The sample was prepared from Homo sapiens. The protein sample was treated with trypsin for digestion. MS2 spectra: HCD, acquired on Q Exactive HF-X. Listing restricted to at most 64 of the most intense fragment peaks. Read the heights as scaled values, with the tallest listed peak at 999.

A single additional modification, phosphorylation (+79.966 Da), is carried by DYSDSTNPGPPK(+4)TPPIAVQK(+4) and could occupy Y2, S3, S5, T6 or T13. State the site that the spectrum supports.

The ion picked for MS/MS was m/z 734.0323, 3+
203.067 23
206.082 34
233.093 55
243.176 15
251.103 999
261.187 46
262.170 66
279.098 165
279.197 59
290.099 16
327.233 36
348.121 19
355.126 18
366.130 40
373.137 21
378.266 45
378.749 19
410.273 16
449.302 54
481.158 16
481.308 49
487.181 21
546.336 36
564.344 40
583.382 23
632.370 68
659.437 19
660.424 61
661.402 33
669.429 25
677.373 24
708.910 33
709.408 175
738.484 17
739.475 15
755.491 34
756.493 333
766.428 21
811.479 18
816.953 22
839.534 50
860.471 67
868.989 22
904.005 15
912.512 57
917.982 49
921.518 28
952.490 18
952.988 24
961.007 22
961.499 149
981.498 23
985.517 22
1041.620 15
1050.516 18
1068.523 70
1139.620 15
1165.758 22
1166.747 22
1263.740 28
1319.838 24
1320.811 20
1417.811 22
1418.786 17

The site that agrees with y11²⁺ at 632.370, y13²⁺ at 709.408 and y11 at 1263.740 is T13 and not T6. It is T13, and not S5, that fits y11²⁺ at 632.370, y13²⁺ at 709.408 and y11 at 1263.740. Judged by y11²⁺ at 632.370, y13²⁺ at 709.408 and y16²⁺ at 860.471, the fit is to T13 and not to S3. The modification lies on T13, hence DYSDSTNPGPPK(+4)T(ph)PPIAVQK(+4).

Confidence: high
Fragment ions: int. SD at 203.067, a2 at 251.103, y2-H2O at 261.187, y2-NH3 at 262.170, b2 at 279.098, y2 at 279.197, int. SDS at 290.099, int. PPK(+4) at 327.233, b3-H2O at 348.121, b3 at 366.130, y3 at 378.266, y7²⁺ at 378.749, y4 at 449.302, b4 at 481.158, int. PGPPK(+4) at 481.308, y11-H3PO4²⁺ at 583.382, y11²⁺ at 632.370, y6 at 659.437, y13-H3PO4²⁺ at 660.424, y13²⁺ at 709.408, y7 at 756.493, y14²⁺ at 766.428, y16-H3PO4²⁺ at 811.479, y15²⁺ at 816.953, y8-H3PO4 at 839.534, y16²⁺ at 860.471, y17-H3PO4²⁺ at 868.989, y18-H3PO4²⁺ at 912.512, y17²⁺ at 917.982, y18-H2O²⁺ at 952.490, y18-NH3²⁺ at 952.988, y18²⁺ at 961.499, y11-H3PO4 at 1165.758, y11 at 1263.740, y13-H3PO4 at 1319.838, y13 at 1417.811